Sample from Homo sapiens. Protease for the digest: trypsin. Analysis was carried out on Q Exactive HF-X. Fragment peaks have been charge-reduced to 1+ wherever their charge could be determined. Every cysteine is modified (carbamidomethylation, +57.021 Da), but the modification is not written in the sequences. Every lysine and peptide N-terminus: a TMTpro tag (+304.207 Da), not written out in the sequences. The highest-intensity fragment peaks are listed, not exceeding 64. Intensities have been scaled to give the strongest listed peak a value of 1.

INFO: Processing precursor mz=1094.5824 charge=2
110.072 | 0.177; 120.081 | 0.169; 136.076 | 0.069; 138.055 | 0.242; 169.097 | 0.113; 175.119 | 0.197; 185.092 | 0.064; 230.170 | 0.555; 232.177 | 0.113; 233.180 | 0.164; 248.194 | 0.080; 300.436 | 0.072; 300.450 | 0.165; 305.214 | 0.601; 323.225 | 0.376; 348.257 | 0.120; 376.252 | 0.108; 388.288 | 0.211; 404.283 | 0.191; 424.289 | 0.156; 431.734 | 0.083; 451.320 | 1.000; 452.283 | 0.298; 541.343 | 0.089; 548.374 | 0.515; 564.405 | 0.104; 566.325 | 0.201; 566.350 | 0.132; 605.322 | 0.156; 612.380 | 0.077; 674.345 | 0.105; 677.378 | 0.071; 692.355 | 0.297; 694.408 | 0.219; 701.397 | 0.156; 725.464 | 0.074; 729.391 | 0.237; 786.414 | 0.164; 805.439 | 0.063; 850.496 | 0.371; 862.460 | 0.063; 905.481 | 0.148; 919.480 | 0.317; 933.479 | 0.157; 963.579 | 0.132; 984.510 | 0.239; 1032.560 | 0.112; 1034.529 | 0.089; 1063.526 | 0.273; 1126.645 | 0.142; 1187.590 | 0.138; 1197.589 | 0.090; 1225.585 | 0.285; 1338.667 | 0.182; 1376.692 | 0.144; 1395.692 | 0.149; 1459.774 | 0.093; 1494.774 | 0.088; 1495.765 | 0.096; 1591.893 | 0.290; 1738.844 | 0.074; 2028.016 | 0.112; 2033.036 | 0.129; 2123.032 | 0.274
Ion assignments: 451.320 y1; 566.350 y2; 694.408 y3; 850.496 y5; 963.579 y6; 1126.645 y7; 1459.774 y10; 452.283 b1; 566.325 b2; 729.391 b3; 786.414 b4; 933.479 b5; 1225.585 b7; 1338.667 b8; 1395.692 b9; 1494.774 b10; 677.378 y3-NH3; 424.289 a1; 701.397 a3; 905.481 a5; 1197.589 a7; 120.081 immonium F; 136.076 immonium Y; 305.214 cleaved tag; 1495.765 b10 M+1
Shortlist:
* FNYGFEYLGVQDK 0.99
Modified residues: only the fixed ones
Theoretical neutral mass: 2187.1498 Da
Error: +0.2 ppm
Matched intensity: 44%
Backbone bonds with an ion: 12 of 12
Source protein: Cytoplasmic dynein 1 heavy chain 1 (DYNC1H1, Q14204)
Taxon: Homo sapiens
Stretches of unproven order: none